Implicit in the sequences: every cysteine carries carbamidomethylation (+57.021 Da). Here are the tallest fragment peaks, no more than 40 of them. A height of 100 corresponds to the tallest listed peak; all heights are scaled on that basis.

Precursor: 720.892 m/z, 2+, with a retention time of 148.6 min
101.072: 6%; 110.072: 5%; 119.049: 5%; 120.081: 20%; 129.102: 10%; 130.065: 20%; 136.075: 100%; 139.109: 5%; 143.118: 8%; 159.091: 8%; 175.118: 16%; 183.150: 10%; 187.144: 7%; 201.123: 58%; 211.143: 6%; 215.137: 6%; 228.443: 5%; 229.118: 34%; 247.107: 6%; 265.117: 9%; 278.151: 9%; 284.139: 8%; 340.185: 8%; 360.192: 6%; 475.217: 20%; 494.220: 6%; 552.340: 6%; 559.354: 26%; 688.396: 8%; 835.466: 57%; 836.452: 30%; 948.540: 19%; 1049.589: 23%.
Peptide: DLYTIFEGLITR (confident, 99%)
Modified residues: none
Formula: C67H105N15O20
Matched intensity: 72%
Bond coverage: 7 of 11
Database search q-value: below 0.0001
Source protein: At4g15545-like C-terminal domain-containing protein (LOC100776071, I1MFA1)
Location: 318-329
Organism: Glycine max
Stretches of unproven order: D1-L2, G8-T11
Assignments: 120.081 = immonium F; 136.075 = immonium Y; 175.118 = y1; 187.144 = internal TI-CO; 201.123 = a2; 215.137 = internal TI; 229.118 = b2; 247.107 = internal YT-H2O; 265.117 = internal YT; 475.217 = b4-H2O; 559.354 = y5; 688.396 = y6; 835.466 = y7; 948.540 = y8; 1049.589 = y9

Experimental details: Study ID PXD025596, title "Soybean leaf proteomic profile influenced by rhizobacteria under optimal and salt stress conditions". Source species: Glycine max. The sample: material: leaf; setting: growth chamber, vermiculite; time: 28 days after planting. Protease used: trypsin. The data come from Q Exactive HF.